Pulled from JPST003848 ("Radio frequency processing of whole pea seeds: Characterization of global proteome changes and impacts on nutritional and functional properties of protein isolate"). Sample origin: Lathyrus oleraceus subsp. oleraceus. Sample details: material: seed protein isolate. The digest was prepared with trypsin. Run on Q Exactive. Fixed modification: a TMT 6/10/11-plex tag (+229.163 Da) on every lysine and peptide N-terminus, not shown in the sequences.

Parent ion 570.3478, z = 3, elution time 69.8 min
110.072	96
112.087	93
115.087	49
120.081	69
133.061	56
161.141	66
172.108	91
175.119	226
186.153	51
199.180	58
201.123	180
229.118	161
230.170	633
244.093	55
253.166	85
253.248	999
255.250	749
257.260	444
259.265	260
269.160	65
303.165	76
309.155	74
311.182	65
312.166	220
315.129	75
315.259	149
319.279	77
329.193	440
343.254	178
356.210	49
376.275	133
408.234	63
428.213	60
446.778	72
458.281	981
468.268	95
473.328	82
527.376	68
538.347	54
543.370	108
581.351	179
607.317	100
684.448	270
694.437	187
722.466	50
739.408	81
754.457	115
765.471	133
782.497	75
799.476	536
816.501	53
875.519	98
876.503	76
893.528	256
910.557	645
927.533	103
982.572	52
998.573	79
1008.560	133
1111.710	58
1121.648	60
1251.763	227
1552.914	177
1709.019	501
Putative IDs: {"IDILDQALLRPGR": "high"}
Modifications: only the fixed ones | Molecular formula: C73[13C]4H134N21[15N]O21 | Theoretical neutral mass: 1708.0198 Da | Precursor error: +1.0 ppm | Cleavages seen: 8 of 12 | Protein match: 26S proteasome regulatory subunit 8 A (KIW84_072483, A0A9D4ZXA7) | Neutral mass: 1708.022 Da | Stretches of unproven order: L8-R10, P11-G12
Ions assigned: y1 (175.119), y3 (329.193), y7 (782.497), y8 (910.557), y11 (1251.763), b1 (343.254), b2 (458.281), b4 (684.448), b5 (799.476), b6 (927.533), b7 (998.573), y3-H2O (311.182), y3-NH3 (312.166), y4-NH3 (468.268), y5-NH3 (581.351), y6-NH3 (694.437), y7-NH3 (765.471), y8-NH3 (893.528), y9-NH3 (1008.560), y10-NH3 (1121.648), a1 (315.259), a3 (543.370), precursor (1709.019), internal DI-CO (201.123), internal DI (229.118), internal DQ (244.093), internal DQA (315.129), internal LDQA (428.213), imm R-NH3 (112.087), intact tag (230.170)